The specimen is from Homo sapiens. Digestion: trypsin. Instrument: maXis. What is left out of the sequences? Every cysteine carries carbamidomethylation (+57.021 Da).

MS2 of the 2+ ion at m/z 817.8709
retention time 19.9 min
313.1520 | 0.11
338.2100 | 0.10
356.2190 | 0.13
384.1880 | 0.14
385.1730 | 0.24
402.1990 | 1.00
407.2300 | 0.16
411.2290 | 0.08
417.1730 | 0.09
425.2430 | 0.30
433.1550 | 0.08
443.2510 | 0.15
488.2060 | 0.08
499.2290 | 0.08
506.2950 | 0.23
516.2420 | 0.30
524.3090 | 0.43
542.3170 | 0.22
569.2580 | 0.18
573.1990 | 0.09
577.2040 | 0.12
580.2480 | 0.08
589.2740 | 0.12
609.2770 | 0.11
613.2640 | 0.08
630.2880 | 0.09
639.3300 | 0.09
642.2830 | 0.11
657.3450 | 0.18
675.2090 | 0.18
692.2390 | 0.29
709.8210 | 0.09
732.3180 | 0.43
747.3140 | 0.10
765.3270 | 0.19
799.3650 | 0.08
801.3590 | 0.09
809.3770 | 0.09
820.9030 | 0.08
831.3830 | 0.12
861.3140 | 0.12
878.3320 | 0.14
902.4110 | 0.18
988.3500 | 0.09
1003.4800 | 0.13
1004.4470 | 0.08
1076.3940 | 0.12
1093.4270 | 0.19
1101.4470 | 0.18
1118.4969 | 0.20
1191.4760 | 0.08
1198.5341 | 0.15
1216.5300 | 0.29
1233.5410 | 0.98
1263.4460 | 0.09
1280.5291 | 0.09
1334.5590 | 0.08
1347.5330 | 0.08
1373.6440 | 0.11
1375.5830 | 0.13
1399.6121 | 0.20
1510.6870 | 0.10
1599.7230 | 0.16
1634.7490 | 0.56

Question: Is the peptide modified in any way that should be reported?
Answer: Negative.

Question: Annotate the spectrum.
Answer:
| m/z | ion |
|---|---|
| 313.1520 | internal-PSQ |
| 338.2100 | b3-H2O |
| 356.2190 | b3 |
| 384.1880 | y4-H2O |
| 385.1730 | y4-NH3 |
| 402.1990 | y4 |
| 417.1730 | internal-STNN |
| 425.2430 | b4-H2O |
| 443.2510 | b4 |
| 516.2420 | y5 |
| 524.3090 | b5-H2O |
| 542.3170 | b5 |
| 613.2640 | y6-NH3 |
| 630.2880 | y6 |
| 639.3300 | b6-H2O |
| 657.3450 | b6 |
| 799.3650 | b7-H2O |
| 1076.3940 | y10-NH3 |
| 1093.4270 | y10 |
| 1216.5300 | b11-NH3 |
| 1233.5410 | b11 |
| 1375.5830 | y13-NH3 |
| 1399.6121 | b13-H2O |

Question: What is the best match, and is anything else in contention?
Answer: EILSVDCSTNNPSQA 0.99